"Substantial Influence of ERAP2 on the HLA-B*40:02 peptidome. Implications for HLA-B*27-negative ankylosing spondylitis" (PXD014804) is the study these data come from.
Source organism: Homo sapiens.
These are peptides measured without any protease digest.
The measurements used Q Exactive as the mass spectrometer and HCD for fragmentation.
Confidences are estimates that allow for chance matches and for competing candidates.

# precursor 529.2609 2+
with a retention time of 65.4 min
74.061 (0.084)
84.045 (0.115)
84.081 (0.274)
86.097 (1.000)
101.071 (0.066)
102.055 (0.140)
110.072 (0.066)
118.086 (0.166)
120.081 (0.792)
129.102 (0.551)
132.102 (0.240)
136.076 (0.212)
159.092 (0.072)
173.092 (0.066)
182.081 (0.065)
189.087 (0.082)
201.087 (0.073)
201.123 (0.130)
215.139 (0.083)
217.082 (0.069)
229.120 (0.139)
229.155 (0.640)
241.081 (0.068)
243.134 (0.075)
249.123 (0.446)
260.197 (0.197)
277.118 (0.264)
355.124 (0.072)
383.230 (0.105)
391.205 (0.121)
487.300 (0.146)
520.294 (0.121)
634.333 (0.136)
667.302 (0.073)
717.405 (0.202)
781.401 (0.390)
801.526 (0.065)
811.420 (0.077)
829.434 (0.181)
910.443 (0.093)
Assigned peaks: 84.045 [immonium E-18] | 86.097 [immonium L/I] | 101.071 [immonium Q] | 102.055 [immonium E] | 120.081 [immonium F] | 132.102 [y(1)] | 249.123 [a(2)] | 277.118 [b(2)] | 391.205 [y(6)^2] | 487.300 [y(4)] | 634.333 [y(5)] | 717.405 [y(6)-64] | 781.401 [y(6)] | 910.443 [y(7)]
Putative peptide: FEFM[Oxidation]QRAL
ID confidence: secure, 99%
PTMs: oxidation on M4 | Molecular formula: C48H72N12O13S | Calculated mass: 1056.5063 Da | Explained intensity: 52% | Bonds covered: 5 of 7 | Protein: NELL2-interacting cell ontogeny regulator 1 (NICOL1, Q5BLP8) | Position in protein: 54-61 | Organism: Homo sapiens | Measured neutral mass: 1056.507 Da